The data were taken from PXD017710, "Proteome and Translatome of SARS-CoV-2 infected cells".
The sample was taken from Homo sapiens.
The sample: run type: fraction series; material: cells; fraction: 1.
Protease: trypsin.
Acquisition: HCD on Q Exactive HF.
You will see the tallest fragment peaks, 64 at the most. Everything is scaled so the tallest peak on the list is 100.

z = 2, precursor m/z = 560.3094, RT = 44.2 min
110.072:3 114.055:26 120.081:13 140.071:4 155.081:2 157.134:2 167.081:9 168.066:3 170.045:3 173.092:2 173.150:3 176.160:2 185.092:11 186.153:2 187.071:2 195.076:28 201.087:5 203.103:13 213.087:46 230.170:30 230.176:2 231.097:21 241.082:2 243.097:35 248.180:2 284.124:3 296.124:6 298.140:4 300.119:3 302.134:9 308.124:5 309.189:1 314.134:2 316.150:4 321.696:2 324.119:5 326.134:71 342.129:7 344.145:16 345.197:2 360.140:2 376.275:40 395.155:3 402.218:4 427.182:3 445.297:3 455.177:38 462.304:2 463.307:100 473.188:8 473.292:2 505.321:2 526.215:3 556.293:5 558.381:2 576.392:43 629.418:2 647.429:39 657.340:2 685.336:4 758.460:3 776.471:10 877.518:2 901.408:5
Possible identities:
1) [+42.0106]-AETEALSK[+229.1629]	99%
PTMs: acetylation on the N-terminus and a TMT 6/10/11-plex tag on K8; Molecular formula: C45[13C]4H83N10[15N]O18; Monoisotopic mass: 1118.6022 Da; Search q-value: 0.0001; Taxon: Homo sapiens; Neutral mass: 1118.604 Da
Peak identities: 114.06 = b1 | 173.09 = int EA-CO | 201.09 = int EA | 203.10 = int ET-CO | 213.09 = int ET-H2O | 230.17 = cleaved tag | 231.10 = int ET | 243.10 = b2 | 284.12 = int TEA-H2O | 302.13 = int TEA | 316.15 = a3 | 326.13 = b3-H2O | 342.13 = int ETE-H2O | 344.15 = b3 | 360.14 = int ETE | 376.28 = y1 | 445.30 = y2-H2O | 455.18 = b4-H2O | 463.31 = y2 | 473.19 = b4 | 526.22 = b5-H2O | 558.38 = y3-H2O | 576.39 = y3 | 629.42 = y4-H2O | 647.43 = y4 | 758.46 = y5-H2O | 776.47 = y5 | 877.52 = y6